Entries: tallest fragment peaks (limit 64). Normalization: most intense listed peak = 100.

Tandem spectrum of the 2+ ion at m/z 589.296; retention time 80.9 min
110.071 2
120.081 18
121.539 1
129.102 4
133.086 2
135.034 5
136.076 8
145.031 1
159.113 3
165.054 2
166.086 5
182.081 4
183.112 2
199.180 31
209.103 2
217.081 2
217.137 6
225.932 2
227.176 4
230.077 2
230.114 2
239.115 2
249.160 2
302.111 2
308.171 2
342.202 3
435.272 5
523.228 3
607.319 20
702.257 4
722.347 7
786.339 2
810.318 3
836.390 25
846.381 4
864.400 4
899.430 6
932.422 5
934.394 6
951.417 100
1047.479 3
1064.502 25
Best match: ILDNDGDRLF
Probability: 0.99
Other possibilities: none in contention
Mods: none; Monoisotopic mass: 1176.5775 Da; Intensity explained: 77%; Organism: Homo sapiens; Stretches of unproven order: G6-D7
Ion assignments: imm F (120.081), y1 (166.086), a2 (199.180), b2 (227.176), internal-DN (230.077), b3 (342.202), y3 (435.272), y5 (607.319), y6 (722.347), y7 (836.390), b8 (899.430), y8-17 (934.394), y8 (951.417), y9-17 (1047.479), y9 (1064.502)

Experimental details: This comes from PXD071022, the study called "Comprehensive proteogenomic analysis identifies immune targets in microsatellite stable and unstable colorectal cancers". The material is from Homo sapiens. The sample: material: primary tumor tissue (colon); clinical group: colorectal adenocarcinoma; extract: HLA class I peptides (W6/32 immunoprecipitation). The peptides were measured without protease digestion. Spectra from Orbitrap Ascend.